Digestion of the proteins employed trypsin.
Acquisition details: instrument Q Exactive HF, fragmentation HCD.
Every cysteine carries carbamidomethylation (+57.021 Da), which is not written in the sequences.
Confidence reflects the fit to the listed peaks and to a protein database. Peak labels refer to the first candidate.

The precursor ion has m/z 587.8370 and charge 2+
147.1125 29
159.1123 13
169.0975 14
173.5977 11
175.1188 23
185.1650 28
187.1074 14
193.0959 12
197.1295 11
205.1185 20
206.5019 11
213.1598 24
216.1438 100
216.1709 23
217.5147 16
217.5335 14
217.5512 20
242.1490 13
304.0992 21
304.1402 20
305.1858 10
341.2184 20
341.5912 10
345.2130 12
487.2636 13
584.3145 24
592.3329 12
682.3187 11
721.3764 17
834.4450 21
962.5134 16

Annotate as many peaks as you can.
147.1125 → y1
305.1858 → y3
592.3329 → y6
721.3764 → y7
834.4450 → y8
962.5134 → y9
213.1598 → b2
341.2184 → b3
185.1650 → a2

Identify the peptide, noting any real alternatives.
VLQLESTVSAK - 99%

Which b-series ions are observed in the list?
b2 and b3.

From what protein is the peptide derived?
A-kinase anchoring protein 9 (AKAP9, A0A3Q1MK49), residues 2643 to 2653.